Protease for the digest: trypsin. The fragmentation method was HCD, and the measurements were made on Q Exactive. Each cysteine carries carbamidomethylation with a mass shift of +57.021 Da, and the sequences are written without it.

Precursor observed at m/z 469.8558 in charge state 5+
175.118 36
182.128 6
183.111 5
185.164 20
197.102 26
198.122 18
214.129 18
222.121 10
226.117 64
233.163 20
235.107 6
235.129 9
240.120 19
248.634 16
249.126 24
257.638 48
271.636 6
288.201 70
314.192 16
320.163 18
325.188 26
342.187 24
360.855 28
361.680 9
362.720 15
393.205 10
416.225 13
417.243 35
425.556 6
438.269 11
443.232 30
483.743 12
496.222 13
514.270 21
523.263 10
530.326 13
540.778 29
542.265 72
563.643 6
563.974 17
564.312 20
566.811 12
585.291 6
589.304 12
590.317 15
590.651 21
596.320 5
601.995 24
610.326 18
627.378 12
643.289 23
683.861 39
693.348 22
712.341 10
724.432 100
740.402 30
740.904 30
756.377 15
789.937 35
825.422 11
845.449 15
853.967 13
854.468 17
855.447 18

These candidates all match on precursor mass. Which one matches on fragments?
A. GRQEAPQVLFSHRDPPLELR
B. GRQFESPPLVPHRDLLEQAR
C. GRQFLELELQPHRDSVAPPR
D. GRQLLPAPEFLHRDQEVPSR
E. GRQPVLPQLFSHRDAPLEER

Option A, GRQEAPQVLFSHRDPPLELR.

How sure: very high
Fragment annotation:
mz,ion
175.118,y1
288.201,y2
417.243,y3
530.326,y4
627.378,y5
314.192,y5++
724.432,y6
362.720,y6++
566.811,y9++
610.326,y10++
683.861,y11++
740.402,y12++
789.937,y13++
853.967,y14++
601.995,y15+++
214.129,b2
342.187,b3
542.265,b5
271.636,b5++
320.163,b6++
845.449,y14-NH3++
197.102,b2-NH3
514.270,a5
198.122,int PQ-CO
226.117,int PQ
235.107,int FS
325.188,int PQV
438.269,int PQVL
496.222,int SHRD
740.904,y12++ M+1
854.468,y14++ M+1